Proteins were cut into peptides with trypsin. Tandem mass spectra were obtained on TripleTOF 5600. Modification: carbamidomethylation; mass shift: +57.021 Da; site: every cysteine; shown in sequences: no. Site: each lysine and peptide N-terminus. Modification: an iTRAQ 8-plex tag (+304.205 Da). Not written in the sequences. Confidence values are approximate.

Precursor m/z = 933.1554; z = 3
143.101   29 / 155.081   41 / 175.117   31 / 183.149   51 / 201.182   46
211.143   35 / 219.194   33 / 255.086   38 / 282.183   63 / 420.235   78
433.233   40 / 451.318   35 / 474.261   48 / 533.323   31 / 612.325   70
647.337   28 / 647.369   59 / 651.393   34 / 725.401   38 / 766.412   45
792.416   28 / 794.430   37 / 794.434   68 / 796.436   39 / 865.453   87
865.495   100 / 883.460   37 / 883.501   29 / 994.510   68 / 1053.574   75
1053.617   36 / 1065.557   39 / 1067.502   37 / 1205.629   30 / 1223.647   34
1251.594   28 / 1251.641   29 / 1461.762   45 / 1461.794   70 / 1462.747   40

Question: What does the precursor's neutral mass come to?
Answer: In daltons, 2796.444, from (m/z − 1.00728) × 3.

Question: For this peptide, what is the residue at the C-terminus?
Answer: Arginine, symbol R.

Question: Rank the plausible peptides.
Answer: N[Deamidated]LNFAEAASLPLAIETAYEGLER
Reliability: 98%

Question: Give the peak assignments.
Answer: y1+ (175.117) | int(PLA) (282.183) | b1+ (420.235) | y4+ (474.261) | b2+ (533.323) | b3+ (647.369) | b4+ (794.434) | b6+ (994.510) | b7+ (1065.557) | y9+ (1067.502) | b9-H2O+ (1205.629) | y11+ (1251.641) | y13+ (1461.762)

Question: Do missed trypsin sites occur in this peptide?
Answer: No missed cleavages.

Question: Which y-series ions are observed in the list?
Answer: y1, y4, y9, y11 and y13.